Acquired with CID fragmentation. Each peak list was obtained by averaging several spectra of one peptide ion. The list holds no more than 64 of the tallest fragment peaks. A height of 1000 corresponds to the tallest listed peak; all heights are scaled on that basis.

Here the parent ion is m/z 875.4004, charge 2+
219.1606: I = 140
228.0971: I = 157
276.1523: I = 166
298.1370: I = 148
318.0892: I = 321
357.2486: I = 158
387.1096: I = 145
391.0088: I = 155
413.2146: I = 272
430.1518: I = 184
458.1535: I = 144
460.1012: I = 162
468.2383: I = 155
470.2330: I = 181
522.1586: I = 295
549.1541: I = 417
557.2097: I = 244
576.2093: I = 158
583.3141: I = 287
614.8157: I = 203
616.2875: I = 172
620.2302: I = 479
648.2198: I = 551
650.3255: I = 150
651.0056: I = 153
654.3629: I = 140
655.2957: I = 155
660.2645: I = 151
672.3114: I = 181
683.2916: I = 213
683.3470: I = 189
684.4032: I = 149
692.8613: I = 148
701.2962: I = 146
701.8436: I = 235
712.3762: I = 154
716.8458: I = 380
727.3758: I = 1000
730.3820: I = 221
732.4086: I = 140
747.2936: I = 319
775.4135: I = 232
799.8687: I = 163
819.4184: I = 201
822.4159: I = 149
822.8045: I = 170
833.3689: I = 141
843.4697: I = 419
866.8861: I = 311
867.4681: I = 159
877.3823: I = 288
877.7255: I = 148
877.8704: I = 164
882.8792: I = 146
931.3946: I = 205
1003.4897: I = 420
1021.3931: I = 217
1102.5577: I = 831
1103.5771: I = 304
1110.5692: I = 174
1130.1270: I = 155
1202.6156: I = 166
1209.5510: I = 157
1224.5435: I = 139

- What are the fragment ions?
  y2 +EK: 276.1523
y3 +H: 413.2146
y4 +G: 470.2330
y5 +L: 583.3141
y6 +F: 730.3820
y7 +L: 843.4697
y8 +C[Carbamidomethyl]: 1003.4897
y9 +V: 1102.5577
y12 2+ +C[Carbamidomethyl]AV: 716.8458
b3 +SDD: 318.0892
b5 +C[Carbamidomethyl]A: 549.1541
b6 +V: 648.2198
b7 +V: 747.2936
y6-H2O: 712.3762
b4-H2O: 460.1012
a6: 620.2302
p-NH3 2+: 866.8861
y9 isotope: 1103.5771

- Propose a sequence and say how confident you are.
  SDDC[Carbamidomethyl]AVVC[Carbamidomethyl]LFLGHEK (near certain)

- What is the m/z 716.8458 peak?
  Assignment for m/z 716.8458: y12 2+, i.e. the last 12 residues (CAVVCLFLGHEK), charge 2+.

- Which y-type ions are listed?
  y2, y3, y4, y5, y6, y7, y8, y9 and y12.